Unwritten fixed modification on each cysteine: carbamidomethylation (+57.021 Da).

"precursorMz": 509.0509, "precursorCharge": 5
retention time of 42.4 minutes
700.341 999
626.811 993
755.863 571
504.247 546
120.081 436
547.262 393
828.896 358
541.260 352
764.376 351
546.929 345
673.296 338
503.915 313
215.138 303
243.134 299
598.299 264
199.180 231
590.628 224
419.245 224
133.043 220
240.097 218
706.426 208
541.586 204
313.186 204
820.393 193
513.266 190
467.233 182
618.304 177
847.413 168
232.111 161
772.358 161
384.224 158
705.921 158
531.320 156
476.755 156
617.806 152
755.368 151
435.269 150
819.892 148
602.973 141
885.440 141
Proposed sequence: LAQAECVLEQFGNEDHHKFIR, 99%
Chemical formula: C111H169N33O34S
Calculated monoisotopic mass: 2540.2230 Da
Intensity explained: 68%
Backbone bonds with an ion: 13 of 20
Order taken from the database: L1-Q3, N13-E14, H16-K18, F19-R21
Matched peaks:
m/z 120.081: immonium F
m/z 133.043: immonium C(cam)
m/z 215.138: int. LE-CO
m/z 243.134: int. LE
m/z 313.186: b_3+
m/z 384.224: b_4+
m/z 419.245: y_6++
m/z 435.269: y_3+
m/z 467.233: y_11+++
m/z 476.755: y_7++
m/z 513.266: b_5+
m/z 590.628: y_14+++
m/z 598.299: y_9++
m/z 617.806: y_10-H2O++
m/z 618.304: y_10-NH3++
m/z 626.811: y_10++
m/z 673.296: b_6+
m/z 700.341: y_11++
m/z 755.368: y_12-H2O++
m/z 755.863: y_12-NH3++
m/z 764.376: y_12++
m/z 772.358: b_7+
m/z 819.892: y_13-H2O++
m/z 820.393: y_13-NH3++
m/z 828.896: y_13++
m/z 885.440: b_8+

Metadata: Sample details: run type: standard. MS2 fragmentation method: HCD. Sample: chemically synthesised peptides.